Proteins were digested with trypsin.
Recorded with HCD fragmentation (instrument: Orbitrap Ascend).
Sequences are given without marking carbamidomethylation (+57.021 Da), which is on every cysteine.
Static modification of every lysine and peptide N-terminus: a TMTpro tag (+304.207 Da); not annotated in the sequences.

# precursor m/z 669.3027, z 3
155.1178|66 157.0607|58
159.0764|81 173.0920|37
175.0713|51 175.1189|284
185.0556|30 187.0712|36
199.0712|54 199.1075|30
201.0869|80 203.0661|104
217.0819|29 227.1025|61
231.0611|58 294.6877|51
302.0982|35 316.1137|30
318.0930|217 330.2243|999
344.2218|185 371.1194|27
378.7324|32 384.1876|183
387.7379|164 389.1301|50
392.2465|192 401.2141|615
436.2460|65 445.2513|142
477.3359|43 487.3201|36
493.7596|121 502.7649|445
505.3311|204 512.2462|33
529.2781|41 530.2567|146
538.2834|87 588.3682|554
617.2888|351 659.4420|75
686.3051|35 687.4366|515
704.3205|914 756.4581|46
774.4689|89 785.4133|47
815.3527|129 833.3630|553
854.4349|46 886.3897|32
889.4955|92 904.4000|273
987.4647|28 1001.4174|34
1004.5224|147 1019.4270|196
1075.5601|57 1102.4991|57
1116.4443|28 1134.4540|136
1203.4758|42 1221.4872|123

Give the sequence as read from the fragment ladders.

The precursor sits at m/z 669.3027 with charge 3+, so the neutral mass is 2004.886 Da.

In the y series, reading runs from the C-terminus and begins at water plus a proton (19.018):
y1 175.1189: +156.1011 = R
y3 401.2141: +226.0952 = tentatively E + P, order unknown
y4 530.2567: +129.0426 = E
y5 617.2888: +87.0321 = S
y6 704.3205: +87.0317 = S
y7 833.3630: +129.0425 = E
y8 904.4000: +71.0370 = A
y9 1019.4270: +115.0270 = D
y10 1134.4540: +115.0270 = D
y11 1221.4872: +87.0332 = S
Remainder from the last y ion to MH+: 784.41 = a stretch that the mass alone does not identify

Reading from the N-terminal end, the b series starts at a proton (1.007):
b1 392.2465: +391.2392 = S with the terminal +304.21
b2 505.3311: +113.0846 = L/I
b? 785.4133: +280.0822 = a stretch that the mass alone does not identify
b? 987.4647: +202.0514 = tentatively D + S, order unknown
b? 1102.4991: +115.0344 = D

Putting the steps together: SL(280.0822 Da)SDDAESSE(226.0952 Da)R. This is not a full sequence. Leu and Ile weigh the same, so both are written L.

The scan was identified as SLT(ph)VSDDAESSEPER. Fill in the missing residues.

280.0822 = T(ph)V (calculated 280.082)
226.0952 = PE (calculated 226.095)
Calculated mass 2004.885 Da; observed 2004.886 Da.

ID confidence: 99%
What each peak is:
- 157.0607: int. SS-H2O
- 159.0764: int. DA-CO
- 173.0920: int. AE-CO
- 175.0713: int. SS
- 175.1189: y1
- 185.0556: int. SD-H2O
- 187.0712: int. DA
- 199.0712: int. ES-H2O
- 199.1075: int. EP-CO
- 201.0869: int. AE
- 203.0661: int. SD
- 217.0819: int. ES
- 227.1025: int. EP
- 231.0611: int. DD
- 302.0982: int. DDA
- 316.1137: int. DAE
- 318.0930: int. SDD
- 384.1876: y3-NH3
- 389.1301: int. SDDA
- 392.2465: b1
- 401.2141: y3
- 477.3359: a2
- 487.3201: b2-H2O
- 505.3311: b2
- 512.2462: y4-H2O
- 530.2567: y4
- 588.3682: b3-H3PO4
- 617.2888: y5
- 686.3051: y6-H2O
- 687.4366: b4-H3PO4
- 704.3205: y6
- 774.4689: b5-H3PO4
- 785.4133: b4
- 815.3527: y7-H2O
- 833.3630: y7
- 854.4349: b5-H2O
- 886.3897: y8-H2O
- 889.4955: b6-H3PO4
- 904.4000: y8
- 987.4647: b6
- 1001.4174: y9-H2O
- 1004.5224: b7-H3PO4
- 1019.4270: y9
- 1075.5601: b8-H3PO4
- 1102.4991: b7
- 1116.4443: y10-H2O
- 1134.4540: y10
- 1203.4758: y11-H2O
- 1221.4872: y11